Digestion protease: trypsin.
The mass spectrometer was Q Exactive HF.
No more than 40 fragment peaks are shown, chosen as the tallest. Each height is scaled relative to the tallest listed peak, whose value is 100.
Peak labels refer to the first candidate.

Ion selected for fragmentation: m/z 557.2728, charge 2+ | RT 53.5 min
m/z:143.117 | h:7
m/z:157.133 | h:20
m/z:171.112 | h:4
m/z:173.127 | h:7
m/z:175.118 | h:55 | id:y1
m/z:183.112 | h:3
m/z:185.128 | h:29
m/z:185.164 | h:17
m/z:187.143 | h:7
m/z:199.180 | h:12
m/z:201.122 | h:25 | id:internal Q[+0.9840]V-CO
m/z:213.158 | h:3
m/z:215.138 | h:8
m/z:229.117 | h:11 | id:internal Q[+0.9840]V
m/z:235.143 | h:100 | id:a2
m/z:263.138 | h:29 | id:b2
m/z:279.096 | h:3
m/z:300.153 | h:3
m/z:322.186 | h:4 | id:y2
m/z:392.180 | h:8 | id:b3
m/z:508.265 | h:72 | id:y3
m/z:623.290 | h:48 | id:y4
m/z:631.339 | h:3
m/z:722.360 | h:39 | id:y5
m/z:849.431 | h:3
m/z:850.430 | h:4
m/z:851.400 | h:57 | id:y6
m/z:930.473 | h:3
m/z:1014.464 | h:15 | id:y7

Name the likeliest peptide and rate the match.
VYQ[+0.9840]VN[+0.9840]WFR (0.99)

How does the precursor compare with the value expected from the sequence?
The calculated m/z is 557.2718, so the error is +1.8 ppm.

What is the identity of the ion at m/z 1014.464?
The peak at m/z 1014.464 is y7: the last 7 residues (YQVNWFR), charge 1+.

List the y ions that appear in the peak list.
y1, y2, y3, y4, y5, y6 and y7.

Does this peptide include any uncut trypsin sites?
No site was missed.